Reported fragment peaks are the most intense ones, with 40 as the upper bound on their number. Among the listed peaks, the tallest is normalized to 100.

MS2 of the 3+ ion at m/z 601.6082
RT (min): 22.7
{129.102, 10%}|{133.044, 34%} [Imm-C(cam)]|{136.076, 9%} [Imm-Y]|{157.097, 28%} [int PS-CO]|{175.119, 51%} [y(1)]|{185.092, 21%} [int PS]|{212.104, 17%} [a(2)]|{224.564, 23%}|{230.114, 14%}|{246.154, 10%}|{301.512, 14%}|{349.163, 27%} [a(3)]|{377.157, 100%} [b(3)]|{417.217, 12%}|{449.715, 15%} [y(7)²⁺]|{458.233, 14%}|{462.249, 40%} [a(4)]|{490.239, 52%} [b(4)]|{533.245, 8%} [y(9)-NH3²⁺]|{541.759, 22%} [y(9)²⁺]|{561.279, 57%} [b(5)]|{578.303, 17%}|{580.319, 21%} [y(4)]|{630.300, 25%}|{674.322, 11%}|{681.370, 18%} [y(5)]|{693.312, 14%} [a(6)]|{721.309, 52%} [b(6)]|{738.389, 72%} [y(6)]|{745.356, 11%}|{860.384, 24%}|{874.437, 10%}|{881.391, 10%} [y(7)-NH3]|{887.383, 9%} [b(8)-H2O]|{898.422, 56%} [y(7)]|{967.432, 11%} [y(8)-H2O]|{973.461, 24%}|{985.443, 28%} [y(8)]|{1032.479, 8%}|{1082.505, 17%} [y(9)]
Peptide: (-17.03)-QQHIAC(+57.02)PSC(+57.02)GTYNKR
Confidence: confident, 99%
Elemental formula: C74H115N25O24S2; Matched intensity: 78%; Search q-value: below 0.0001; Protein: Large ribosomal subunit protein bL32 (rpmF, A0ABY6ICC6); Residues: 38-52; Protein's organism: Streptomyces peucetius; Observed mass: 1801.803 Da; Stretches of unproven order: Q1-H3, Y12-K14

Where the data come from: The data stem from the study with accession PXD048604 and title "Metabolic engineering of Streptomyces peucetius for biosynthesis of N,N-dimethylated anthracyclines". Taxonomy: Streptomyces peucetius subsp. caesius. The protease here was trypsin. Spectra from Q Exactive HF, fragmentation method HCD.